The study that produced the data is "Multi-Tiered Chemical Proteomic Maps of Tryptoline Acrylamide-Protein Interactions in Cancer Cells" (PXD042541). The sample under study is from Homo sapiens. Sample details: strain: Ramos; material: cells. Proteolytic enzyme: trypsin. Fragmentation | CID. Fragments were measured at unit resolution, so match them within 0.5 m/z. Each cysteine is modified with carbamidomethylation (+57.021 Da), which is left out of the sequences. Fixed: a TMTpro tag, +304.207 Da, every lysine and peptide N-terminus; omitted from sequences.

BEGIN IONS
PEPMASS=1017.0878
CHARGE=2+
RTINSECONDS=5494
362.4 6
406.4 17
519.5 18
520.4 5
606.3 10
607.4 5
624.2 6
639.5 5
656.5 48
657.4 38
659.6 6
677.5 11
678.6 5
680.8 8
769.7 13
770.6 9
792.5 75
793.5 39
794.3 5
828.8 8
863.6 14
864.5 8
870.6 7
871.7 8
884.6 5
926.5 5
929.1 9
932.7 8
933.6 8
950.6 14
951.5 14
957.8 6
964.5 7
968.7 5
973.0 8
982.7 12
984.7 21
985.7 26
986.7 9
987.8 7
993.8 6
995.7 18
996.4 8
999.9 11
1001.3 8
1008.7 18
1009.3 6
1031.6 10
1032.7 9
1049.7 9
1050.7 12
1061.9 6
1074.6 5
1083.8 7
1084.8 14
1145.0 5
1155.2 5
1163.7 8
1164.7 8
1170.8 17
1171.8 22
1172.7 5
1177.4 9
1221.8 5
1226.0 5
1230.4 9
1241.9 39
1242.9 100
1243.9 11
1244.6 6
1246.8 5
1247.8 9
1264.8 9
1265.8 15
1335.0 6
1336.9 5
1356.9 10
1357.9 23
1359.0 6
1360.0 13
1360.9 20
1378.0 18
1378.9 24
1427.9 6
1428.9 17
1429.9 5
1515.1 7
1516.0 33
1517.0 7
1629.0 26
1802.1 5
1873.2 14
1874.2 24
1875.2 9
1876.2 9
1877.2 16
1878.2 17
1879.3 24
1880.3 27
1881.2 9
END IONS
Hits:
1. TLSADASVNTLPVVVSR | confident, 99%
Mods: only the fixed ones
Calculated monoisotopic mass: 2032.1489 Da
Error: +6.0 ppm
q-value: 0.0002
From protein: La-related protein 4B (LARP4B, Q92615)
Position in protein: 566-582
Species: Homo sapiens
Precursor neutral mass: 2032.161 Da
Peaks accounted for: 656.5 y6, 769.7 y7, 870.6 y8, 984.7 y9, 1083.8 y10, 1170.8 y11, 1241.9 y12, 1356.9 y13, 1427.9 y14, 406.4 b1, 519.5 b2, 677.5 b4, 792.5 b5, 863.6 b6, 950.6 b7, 1049.7 b8, 1163.7 b9, 1264.8 b10, 1378.0 b11, 639.5 y6-NH3, 659.6 b4-H2O, 932.7 b7-H2O, 1031.6 b8-H2O, 1246.8 b10-H2O, 1247.8 b10-NH3, 520.4 b2 iso1, 678.6 b4 iso1, 793.5 b5 iso1, 864.5 b6 iso1